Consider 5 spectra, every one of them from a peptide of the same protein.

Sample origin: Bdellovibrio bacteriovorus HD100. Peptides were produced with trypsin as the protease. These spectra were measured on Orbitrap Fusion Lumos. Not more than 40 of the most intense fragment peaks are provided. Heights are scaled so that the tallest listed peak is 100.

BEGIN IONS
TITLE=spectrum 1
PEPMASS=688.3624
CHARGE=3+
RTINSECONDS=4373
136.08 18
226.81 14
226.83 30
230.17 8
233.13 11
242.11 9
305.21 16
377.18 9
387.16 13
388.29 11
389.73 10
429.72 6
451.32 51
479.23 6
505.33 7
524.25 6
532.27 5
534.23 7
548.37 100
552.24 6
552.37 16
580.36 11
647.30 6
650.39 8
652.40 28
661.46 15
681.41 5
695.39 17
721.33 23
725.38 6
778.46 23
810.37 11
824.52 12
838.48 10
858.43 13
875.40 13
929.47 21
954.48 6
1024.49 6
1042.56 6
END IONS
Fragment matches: y1 451.32, y2 552.37, y3 681.41, y4 778.46, y4(2+) 389.73, b2 505.33, b3 652.40, b4 838.48, cleaved tag 305.21
Candidate sequences:
- (+304.21)-SLFWQDGM(+15.99)PETK(+304.21), 0.99

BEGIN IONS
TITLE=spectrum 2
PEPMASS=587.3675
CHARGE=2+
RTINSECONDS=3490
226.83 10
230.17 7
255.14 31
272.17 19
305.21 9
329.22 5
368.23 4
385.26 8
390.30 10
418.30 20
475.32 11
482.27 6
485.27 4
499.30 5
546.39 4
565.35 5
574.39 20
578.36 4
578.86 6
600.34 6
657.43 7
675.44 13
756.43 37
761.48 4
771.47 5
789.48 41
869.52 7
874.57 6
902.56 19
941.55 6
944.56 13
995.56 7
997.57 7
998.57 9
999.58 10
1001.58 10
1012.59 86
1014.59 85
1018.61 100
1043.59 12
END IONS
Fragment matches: y2 272.17, y3 385.26, y4 499.30, y5 600.34, y7 756.43, b1 418.30, b2 475.32, b3 574.39, b4 675.44, b5 789.48, b6 902.56, y2-NH3 255.14, y3-NH3 368.23, y4-NH3 482.27, b4-H2O 657.43, b5-H2O 771.47, a1 390.30, a3 546.39, a5 761.48, a6 874.57, parent-H2O(2+) 578.36, parent-NH3(2+) 578.86, cleaved tag 305.21
Candidate sequences:
- (+304.21)-IGVTNLPR, 0.99

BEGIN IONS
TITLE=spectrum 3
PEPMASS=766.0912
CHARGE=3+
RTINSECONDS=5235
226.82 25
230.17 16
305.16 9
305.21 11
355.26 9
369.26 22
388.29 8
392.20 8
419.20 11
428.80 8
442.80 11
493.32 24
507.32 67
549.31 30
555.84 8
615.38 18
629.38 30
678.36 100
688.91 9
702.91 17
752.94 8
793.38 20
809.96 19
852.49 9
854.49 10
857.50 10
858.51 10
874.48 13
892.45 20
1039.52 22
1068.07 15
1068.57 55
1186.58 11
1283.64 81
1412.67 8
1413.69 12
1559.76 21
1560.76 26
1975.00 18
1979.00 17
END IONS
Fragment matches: y4 549.31, y5 678.36, y6 793.38, y7 892.45, y8 1039.52, y9 1186.58, y10 1283.64, y12 1559.76, b1(2+) 369.26, b2(2+) 442.80, b3(2+) 507.32, b4(2+) 555.84, b5(2+) 629.38, b6(2+) 702.91, b8(2+) 809.96, b9(2+) 874.48, y2-NH3 305.16, y3-NH3 419.20, int. PFF 392.20, cleaved tag 305.21, y12 M+1 1560.76
Candidate sequences:
- (+304.21)-K(+304.21)FEPFFVDELNFR, 0.99

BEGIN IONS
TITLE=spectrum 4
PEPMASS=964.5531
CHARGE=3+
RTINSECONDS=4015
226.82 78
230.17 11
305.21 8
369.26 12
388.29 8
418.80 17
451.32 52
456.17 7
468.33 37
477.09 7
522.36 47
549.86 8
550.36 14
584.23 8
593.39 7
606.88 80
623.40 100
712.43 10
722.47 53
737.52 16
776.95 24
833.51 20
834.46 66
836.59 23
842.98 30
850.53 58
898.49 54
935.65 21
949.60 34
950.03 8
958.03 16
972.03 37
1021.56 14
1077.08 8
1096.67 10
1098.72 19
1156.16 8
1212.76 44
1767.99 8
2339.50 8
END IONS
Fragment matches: y1 451.32, y2 522.36, y3 623.40, y4 722.47, y5 850.53, y6 949.60, y7 1096.67, b1 737.52, b1(2+) 369.26, b2 836.59, b2(2+) 418.80, b3 935.65, b3(2+) 468.33, b4 1098.72, b4(2+) 549.86, b5 1212.76, b5(2+) 606.88, b7(2+) 712.43, b8(2+) 776.95, b9(2+) 834.46, b10(2+) 898.49, b11(2+) 972.03, b12(2+) 1021.56, y5-NH3 833.51, b13-NH3(2+) 1077.08, int. PNED 456.17, int. PNEDQ 584.23, cleaved tag 305.21
Candidate sequences:
- (+304.21)-K(+304.21)VVYNPNEDQFVQVTAK(+304.21), 0.99

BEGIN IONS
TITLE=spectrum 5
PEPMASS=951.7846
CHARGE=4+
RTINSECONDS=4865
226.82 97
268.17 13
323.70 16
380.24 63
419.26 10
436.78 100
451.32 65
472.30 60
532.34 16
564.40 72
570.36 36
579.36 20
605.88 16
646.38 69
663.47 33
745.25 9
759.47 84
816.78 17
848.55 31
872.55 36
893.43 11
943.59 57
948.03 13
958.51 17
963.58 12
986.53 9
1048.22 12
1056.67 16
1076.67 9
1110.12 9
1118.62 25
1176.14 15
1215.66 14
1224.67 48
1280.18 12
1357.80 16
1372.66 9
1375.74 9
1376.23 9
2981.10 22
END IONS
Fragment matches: y1 451.32, y2 564.40, y3 663.47, y5 848.55, y6 963.58, y7 1076.67, y15(2+) 1118.62, b1 419.26, b2 532.34, b3 646.38, b4 759.47, b5 872.55, b6 943.59, b7 1056.67, b10 1357.80, y15-NH3(2+) 1110.12, y17-NH3(2+) 1215.66, y18-NH3(2+) 1280.18
Candidate sequences:
- (+304.21)-NLNILALTAEPNGK(+304.21)HTETSDIDGQVIK(+304.21), 0.99

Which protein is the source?
Isoleucine--tRNA ligase (ileS, Q6MKX0).

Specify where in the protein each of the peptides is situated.
SLFWQDGMPETK (736-747), KFEPFFVDELNFR (855-867), KVVYNPNEDQFVQVTAK (868-884), NLNILALTAEPNGKHTETSDIDGQVIK (1022-1048), IGVTNLPR (1049-1056).

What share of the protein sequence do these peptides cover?
7% of the protein: 77 of 1056 residues.